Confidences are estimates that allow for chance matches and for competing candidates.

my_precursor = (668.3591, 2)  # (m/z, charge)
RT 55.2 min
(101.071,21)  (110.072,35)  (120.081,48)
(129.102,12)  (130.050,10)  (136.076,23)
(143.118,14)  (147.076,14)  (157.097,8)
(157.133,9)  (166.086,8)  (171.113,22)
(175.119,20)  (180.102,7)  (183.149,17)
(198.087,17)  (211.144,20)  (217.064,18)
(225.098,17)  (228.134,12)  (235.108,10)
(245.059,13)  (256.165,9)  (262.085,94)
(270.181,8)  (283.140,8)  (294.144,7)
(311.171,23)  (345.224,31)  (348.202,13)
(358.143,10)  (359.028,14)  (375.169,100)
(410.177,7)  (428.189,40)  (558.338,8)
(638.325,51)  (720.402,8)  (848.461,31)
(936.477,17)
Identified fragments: Imm-Q (101.071); Imm-H (110.072); y1-NH3 (130.050); y1 (147.076); int. LP-CO (183.149); b2-CH4SO (198.087); int. LP (211.144); int. HS (225.098); int. NL (228.134); b2-NH3 (245.059); b2 (262.085); b3-CH4SO (311.171); int. PIH (348.202); b3-NH3 (358.143); b3 (375.169); y4-H2O (410.177); y4 (428.189); int. PLPIH (558.338); y6 (638.325); y8 (848.461)
Potential peptides:
  M(+15.99)NLLPLPIHSGQ [99%]
Modifications: oxidation on M1
Explained intensity: 65%
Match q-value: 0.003
Precursor neutral mass: 1334.704 Da
Specificity: one end was not made by the enzyme
Order not shown by the fragments: M1-N2, P5-L6, P7-I8, H9-G11

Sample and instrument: Origin (species): Synechococcus elongatus PCC 7942 = FACHB-805. Protein cleavage by trypsin. Instrument = Q Exactive.